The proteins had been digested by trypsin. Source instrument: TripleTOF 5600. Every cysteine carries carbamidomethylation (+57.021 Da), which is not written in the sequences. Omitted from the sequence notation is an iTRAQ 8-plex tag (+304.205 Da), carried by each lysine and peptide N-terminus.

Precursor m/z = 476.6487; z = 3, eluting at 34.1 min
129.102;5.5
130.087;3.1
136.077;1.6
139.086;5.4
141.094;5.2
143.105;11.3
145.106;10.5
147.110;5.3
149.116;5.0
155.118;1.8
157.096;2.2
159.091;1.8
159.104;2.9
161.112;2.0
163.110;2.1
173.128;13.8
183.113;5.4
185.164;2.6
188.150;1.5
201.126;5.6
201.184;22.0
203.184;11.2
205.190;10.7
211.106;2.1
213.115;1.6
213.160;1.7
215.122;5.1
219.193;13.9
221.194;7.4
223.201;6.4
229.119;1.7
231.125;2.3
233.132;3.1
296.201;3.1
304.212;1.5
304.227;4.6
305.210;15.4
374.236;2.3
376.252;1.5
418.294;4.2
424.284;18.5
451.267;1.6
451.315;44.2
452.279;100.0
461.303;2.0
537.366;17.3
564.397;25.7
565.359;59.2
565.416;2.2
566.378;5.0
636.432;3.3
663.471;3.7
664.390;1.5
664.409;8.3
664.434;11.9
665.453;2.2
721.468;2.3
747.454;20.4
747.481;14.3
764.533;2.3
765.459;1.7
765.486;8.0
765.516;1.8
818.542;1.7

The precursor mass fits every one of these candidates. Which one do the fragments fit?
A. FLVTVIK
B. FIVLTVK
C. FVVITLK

Answer: A (FLVTVIK). b and y ions with a match: 8 for A, 5 for B and 4 for C.

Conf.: 0.99
Annotation: b1 (452.279); b2 (565.359); y1 (451.315); y2 (564.397); a1 (424.284); a2 (537.366); tag ion (305.210); b4-18 (747.481); b3 (664.434); b4 (765.486); y3 (663.471); a3 (636.432); LV-28 internal (185.164); y4 (764.533); LV internal (213.160)